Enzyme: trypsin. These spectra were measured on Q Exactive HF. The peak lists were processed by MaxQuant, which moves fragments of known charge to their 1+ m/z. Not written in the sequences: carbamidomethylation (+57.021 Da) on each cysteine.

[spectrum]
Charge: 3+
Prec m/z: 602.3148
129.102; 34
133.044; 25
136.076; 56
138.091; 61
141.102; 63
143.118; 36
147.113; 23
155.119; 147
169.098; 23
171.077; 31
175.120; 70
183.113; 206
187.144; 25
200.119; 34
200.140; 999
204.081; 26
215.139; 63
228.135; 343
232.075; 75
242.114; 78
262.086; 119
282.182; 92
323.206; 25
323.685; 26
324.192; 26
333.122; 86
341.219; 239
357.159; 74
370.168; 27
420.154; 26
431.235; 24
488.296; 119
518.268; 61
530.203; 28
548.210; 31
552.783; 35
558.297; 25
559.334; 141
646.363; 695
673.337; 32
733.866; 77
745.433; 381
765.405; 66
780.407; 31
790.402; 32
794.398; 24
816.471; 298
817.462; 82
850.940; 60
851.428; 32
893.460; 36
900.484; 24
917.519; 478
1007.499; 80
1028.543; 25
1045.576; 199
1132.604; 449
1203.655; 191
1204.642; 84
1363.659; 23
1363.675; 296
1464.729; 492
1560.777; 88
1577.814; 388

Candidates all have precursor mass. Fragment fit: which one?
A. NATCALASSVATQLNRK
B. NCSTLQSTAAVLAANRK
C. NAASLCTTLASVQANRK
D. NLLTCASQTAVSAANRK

NLLTCASQTAVSAANRK (D).

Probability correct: 0.99
Annotated peaks: 200.140 = a2 | 646.363 = y6 | 1464.729 = y14 | 917.519 = y9 | 1132.604 = y11 | 1577.814 = y15 | 745.433 = y7 | 228.135 = b2 | 816.471 = y8 | 1363.675 = y13 | 341.219 = b3 | 1045.576 = y10 | 1203.655 = y12 | 559.334 = y5 | 262.086 = int. TC | 488.296 = y4 | 1560.777 = y15-NH3 | 333.122 = int. TCA | 232.075 = int. CA | 215.139 = int. LT | 129.102 = y1-H2O | 673.337 = b6 | 780.407 = y15-H2O 2+ | 204.081 = int. CA-CO | 420.154 = int. TCAS | 323.685 = y6 2+ | 324.192 = b3-NH3 | 558.297 = y11-NH3 2+ | 133.044 = imm C(cam) | 187.144 = int. LT-CO | 323.206 = b3-H2O | 1028.543 = y10-NH3 | 900.484 = y9-NH3 | 147.113 = y1